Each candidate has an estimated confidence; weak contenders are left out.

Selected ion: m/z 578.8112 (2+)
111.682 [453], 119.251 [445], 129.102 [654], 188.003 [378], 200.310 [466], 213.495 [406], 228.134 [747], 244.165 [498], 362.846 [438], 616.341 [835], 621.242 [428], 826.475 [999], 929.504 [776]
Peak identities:
y_8+ 826.475
y_6+ 616.341
y_9+ 929.504
b_2+ 228.134
Candidates:
1. LNCPISPIGSR [0.90]
Formula: C49H85N15O15S; Precursor mass error: +0.7 ppm; Explained intensity: 45%; From protein: Ribulokinase (araB, A0A4P9C5G8); Location: 235-245; Taxon: Eubacterium maltosivorans; Measured neutral mass: 1155.608 Da; Residues whose order the peaks leave open: L1-N2, P4-I5, S6-R11

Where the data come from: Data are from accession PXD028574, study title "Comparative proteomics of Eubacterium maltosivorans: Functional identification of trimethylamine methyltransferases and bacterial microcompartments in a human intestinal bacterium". The specimen is from Eubacterium maltosivorans. Sample details: material: cells; medium: basal medium with 2.5 g/L peptone and 2.5 g/L yeast extract; treatment: betaine; dose: 20 mM; time: late exponential phase. The enzyme used for digestion was trypsin. Instrument = Orbitrap Exploris 480; fragmentation = HCD.